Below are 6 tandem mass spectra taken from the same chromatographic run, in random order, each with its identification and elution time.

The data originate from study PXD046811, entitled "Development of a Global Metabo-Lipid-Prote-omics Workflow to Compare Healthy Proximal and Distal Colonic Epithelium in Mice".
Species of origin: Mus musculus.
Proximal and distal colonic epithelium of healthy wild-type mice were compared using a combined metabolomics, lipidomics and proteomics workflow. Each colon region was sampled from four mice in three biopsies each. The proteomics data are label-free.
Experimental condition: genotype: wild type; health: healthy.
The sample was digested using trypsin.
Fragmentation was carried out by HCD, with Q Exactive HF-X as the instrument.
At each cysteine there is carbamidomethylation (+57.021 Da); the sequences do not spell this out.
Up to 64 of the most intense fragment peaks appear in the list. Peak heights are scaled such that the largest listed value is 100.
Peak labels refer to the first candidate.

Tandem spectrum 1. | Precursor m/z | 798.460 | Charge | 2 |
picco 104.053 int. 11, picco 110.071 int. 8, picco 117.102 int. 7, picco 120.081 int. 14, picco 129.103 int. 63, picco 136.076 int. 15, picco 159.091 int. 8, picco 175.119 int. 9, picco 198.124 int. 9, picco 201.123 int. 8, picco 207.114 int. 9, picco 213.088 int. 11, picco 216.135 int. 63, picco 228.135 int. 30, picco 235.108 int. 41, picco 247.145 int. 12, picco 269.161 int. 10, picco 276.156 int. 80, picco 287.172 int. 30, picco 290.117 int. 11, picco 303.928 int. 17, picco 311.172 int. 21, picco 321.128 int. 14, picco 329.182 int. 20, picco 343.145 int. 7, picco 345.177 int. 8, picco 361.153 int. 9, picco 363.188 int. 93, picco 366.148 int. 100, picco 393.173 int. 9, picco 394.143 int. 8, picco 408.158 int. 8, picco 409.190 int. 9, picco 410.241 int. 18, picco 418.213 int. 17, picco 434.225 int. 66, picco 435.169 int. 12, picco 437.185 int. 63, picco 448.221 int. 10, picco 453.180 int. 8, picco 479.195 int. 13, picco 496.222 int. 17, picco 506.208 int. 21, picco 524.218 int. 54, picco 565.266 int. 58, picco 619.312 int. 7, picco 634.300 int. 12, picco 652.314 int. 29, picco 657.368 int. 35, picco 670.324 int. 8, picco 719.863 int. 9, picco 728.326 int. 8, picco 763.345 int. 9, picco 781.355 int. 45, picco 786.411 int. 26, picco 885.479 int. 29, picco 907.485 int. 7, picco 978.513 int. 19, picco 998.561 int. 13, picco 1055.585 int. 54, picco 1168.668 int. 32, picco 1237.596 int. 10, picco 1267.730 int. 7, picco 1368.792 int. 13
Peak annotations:
y1 +R: 175.119
y6: 657.368
y7 +E: 786.411
y8 +V: 885.479
y9 +L: 998.561
y10 +G: 1055.585
y11 +L: 1168.668
y12 +V: 1267.730
y13 +T: 1368.792
b2 +VQ: 228.135
b3 +T: 329.182
b3-18: 311.172
b4-18: 410.241
Call: VQTVLGLVEPSQLGR (0.99)
Retention time: 93.9 min

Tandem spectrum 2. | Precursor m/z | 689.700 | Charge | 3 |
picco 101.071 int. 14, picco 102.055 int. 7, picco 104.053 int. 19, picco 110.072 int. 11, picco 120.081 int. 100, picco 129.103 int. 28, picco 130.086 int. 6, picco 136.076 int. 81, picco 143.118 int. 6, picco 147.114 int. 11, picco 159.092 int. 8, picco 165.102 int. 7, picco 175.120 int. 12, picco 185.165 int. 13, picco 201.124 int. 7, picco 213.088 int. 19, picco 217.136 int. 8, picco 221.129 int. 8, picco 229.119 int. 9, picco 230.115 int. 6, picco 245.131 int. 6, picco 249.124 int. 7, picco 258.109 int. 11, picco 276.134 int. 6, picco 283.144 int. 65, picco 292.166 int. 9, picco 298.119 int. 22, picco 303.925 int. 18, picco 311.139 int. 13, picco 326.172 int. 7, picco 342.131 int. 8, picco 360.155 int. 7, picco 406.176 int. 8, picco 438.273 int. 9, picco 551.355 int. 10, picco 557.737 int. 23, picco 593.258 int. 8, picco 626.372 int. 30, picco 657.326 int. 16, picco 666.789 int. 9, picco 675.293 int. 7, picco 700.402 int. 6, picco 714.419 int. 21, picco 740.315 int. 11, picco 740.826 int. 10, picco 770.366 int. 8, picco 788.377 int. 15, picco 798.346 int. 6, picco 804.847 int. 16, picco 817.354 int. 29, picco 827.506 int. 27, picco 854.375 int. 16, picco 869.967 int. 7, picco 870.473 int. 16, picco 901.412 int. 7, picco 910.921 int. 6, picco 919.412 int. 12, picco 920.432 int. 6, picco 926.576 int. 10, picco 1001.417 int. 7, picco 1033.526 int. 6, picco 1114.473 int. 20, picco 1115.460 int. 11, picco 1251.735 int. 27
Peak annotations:
y1 +K: 147.114
y3 +YK: 438.273
y4 +I: 551.355
y5 +Y: 714.419
y6 +I: 827.506
y7 +V: 926.576
y10 +PDL: 1251.735
y10(2+): 626.372
b2 +YF: 311.139
y1-18: 129.103
y1-17: 130.086
y14-18(2+): 869.967
y14-17(2+): 870.473
b6-18: 798.346
a2: 283.144
internal-DL-28: 201.124
internal-PD: 213.088
internal-FP-28: 217.136
internal-TF-28: 221.129
internal-DL: 229.119
internal-QE-28: 230.115
internal-FP: 245.131
internal-TF: 249.124
internal-QE: 258.109
internal-FQ: 276.134
internal-YK: 292.166
internal-PDL: 326.172
internal-FPD: 360.155
Imm-Q: 101.071
Imm-E: 102.055
Imm-F: 120.081
Imm-Y: 136.076
Call: YFQETFPDLVIYIYKK (0.99)
Retention time: 108.1 min

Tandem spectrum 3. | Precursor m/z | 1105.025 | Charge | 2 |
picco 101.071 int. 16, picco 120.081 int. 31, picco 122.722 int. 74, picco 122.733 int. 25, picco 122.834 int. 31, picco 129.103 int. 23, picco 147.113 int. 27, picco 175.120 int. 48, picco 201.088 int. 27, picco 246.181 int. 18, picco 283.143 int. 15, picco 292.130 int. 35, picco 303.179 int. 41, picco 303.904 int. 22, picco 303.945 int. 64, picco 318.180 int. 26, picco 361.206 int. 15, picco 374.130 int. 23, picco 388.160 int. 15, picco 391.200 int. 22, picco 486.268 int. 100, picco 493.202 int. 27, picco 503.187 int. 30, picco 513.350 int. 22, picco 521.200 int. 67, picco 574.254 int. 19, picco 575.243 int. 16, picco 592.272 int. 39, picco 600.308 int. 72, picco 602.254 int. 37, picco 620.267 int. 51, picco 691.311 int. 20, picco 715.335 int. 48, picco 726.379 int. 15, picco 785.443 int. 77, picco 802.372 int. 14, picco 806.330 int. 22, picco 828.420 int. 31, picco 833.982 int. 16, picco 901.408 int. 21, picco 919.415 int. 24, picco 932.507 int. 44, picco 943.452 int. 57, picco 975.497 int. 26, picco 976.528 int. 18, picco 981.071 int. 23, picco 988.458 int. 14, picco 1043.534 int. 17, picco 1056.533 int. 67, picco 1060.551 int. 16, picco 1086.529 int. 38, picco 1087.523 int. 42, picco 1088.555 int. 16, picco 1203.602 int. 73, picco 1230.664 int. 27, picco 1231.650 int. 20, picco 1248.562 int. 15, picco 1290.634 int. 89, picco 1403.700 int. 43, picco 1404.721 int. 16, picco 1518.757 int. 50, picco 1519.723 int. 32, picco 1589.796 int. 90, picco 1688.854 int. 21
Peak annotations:
y1 +K: 147.113
y3 +GN: 318.180
y5 +PA: 486.268
y6 +N: 600.308
y7 +D: 715.335
y8 +L: 828.420
y9 +D: 943.452
y10 +L: 1056.533
y11 +F: 1203.602
y12 +S: 1290.634
y13 +L: 1403.700
y14 +D: 1518.757
y15 +A: 1589.796
y16 +V: 1688.854
b5: 374.130
b6 +F: 521.200
b7 +V: 620.267
b8 +A: 691.311
b9 +D: 806.330
b10 +L: 919.415
y1-18: 129.103
b6-18: 503.187
b7-18: 602.254
b10-18: 901.408
a6: 493.202
a7: 592.272
internal-NPA: 283.143
internal-SGF: 292.130
internal-SGFV: 391.200
Imm-F: 120.081
Call: GGDSGFVADLSFLDLDNPAGNK (0.99)
Retention time: 112.2 min

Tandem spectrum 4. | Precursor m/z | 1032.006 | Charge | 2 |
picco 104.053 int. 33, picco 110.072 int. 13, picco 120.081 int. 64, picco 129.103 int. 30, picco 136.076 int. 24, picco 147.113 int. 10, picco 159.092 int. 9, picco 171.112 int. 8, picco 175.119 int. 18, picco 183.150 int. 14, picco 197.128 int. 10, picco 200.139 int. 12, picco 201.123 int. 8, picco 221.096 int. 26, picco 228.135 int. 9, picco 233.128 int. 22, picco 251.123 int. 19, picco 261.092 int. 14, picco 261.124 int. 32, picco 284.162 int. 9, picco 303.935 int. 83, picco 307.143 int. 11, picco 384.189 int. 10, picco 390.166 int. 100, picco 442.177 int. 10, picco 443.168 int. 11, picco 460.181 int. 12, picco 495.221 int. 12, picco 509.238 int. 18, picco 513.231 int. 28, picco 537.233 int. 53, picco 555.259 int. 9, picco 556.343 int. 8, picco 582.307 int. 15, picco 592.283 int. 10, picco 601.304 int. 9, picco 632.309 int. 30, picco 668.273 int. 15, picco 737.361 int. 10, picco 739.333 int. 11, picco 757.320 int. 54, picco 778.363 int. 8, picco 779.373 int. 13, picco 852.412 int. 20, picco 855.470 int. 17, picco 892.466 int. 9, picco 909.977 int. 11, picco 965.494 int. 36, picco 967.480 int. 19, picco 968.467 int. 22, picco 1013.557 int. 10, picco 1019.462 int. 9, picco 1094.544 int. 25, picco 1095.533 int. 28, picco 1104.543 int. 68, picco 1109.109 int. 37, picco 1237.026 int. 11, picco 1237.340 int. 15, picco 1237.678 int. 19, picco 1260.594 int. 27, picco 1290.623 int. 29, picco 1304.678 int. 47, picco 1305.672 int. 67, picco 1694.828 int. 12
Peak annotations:
y1 +K: 147.113
y2 +C: 307.143
y5 +PDI: 632.309
y6 +F: 779.373
y7 +L: 892.466
y9 +PD: 1104.543
y10 +W: 1290.623
b2 +VT: 201.123
y1-18: 129.103
b3-18: 284.162
Imm-F: 120.081
Imm-W: 159.092
Call: VTTPSTWWPDLFPDICK (0.99)
Retention time: 117.7 min

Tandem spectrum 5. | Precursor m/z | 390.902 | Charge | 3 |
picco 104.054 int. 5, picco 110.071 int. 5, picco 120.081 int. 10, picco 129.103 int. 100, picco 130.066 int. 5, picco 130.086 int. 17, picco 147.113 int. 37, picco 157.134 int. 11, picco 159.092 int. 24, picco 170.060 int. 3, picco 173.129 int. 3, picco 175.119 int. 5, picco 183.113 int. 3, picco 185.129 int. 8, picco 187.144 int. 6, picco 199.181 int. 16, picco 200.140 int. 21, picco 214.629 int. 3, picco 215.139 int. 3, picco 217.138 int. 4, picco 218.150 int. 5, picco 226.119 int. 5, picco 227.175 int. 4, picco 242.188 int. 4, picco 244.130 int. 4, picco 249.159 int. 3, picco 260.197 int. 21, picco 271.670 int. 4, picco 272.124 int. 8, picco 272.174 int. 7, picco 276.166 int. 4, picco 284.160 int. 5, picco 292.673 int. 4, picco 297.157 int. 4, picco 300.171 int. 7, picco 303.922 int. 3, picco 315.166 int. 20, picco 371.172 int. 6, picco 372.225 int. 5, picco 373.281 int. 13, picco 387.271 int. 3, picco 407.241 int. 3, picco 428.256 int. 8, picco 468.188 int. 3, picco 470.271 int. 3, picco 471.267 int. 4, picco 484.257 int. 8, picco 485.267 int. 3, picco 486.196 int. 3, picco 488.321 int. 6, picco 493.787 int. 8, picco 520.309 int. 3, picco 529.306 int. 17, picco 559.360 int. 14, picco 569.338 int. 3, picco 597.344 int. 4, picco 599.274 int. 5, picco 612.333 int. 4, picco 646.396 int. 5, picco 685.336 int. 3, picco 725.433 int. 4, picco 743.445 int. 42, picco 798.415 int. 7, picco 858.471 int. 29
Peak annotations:
y1 +K: 147.113
y2 +I: 260.197
y3 +I: 373.281
y3(2+): 187.144
y4 +W: 559.360
y5 +S: 646.396
y6 +P: 743.445
y6(2+): 372.225
y7 +D: 858.471
y8(2+) +K: 493.787
y9(2+) +A: 529.306
b2 +IA: 185.129
b4(2+) +KD: 214.629
b6 +PS: 612.333
b7 +W: 798.415
y1-18: 129.103
y1-17: 130.086
y2-18: 242.188
y4-17(2+): 271.670
y6-18: 725.433
a2: 157.134
internal-II-28: 199.181
internal-AK: 200.140
internal-II: 227.175
internal-KD: 244.130
internal-WI-28: 272.174
internal-WI: 300.171
internal-AKD: 315.166
internal-PSW: 371.172
internal-PSWI: 484.257
internal-DPSW: 486.196
internal-PSWII: 597.344
Imm-W: 159.092
Call: IAKDPSWIIK (0.99)
Retention time: 63.1 min

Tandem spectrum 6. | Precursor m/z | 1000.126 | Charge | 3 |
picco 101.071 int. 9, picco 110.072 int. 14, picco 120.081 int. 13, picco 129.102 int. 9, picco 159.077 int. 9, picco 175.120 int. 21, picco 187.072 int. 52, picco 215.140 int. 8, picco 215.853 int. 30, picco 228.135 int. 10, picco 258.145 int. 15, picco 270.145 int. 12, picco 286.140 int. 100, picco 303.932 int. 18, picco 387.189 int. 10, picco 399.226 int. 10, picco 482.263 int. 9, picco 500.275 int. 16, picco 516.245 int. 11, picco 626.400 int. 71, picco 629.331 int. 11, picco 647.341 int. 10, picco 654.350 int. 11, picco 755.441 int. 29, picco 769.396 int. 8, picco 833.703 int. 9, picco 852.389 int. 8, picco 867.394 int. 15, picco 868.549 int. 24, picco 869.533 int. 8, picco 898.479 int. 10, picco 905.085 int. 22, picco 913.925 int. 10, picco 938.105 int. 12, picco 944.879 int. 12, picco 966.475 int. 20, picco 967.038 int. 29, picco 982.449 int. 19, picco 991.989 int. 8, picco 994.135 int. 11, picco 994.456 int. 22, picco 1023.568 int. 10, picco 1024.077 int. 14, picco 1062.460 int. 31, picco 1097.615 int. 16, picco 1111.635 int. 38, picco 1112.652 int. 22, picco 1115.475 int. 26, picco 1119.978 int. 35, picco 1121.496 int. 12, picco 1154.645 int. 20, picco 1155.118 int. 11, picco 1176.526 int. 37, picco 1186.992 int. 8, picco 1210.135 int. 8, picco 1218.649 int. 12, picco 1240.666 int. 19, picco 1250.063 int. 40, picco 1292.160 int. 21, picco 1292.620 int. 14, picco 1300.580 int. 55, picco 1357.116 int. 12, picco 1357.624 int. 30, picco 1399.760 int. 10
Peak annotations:
y1 +R: 175.120
y5: 626.400
y6 +E: 755.441
y9 +GWL: 1111.635
y10 +E: 1240.666
y12(2+) +CH: 769.396
y14(2+) +CE: 913.925
y15(2+) +H: 982.449
y16(2+) +C: 1062.460
y17(2+) +D: 1119.978
y18(2+) +L: 1176.526
y19(2+) +F: 1250.063
y20(2+) +T: 1300.580
y21(2+) +L: 1357.116
y21(3+): 905.085
y22(3+) +V: 938.105
b2 +GE: 187.072
b3 +V: 286.140
b4 +L: 399.226
b5 +T: 500.275
b6 +F: 647.341
b19(2+): 1186.992
b5-18: 482.263
b6-18: 629.331
a2: 159.077
a3: 258.145
p-18(3+): 994.135
p-17(3+): 994.456
internal-LT: 215.140
Imm-Q: 101.071
Imm-H: 110.072
Imm-F: 120.081
y21(2+) isotope: 1357.624
Call: GEVLTFLDCHCECHEGWLEPLLQR (0.99)
Retention time: 103.8 min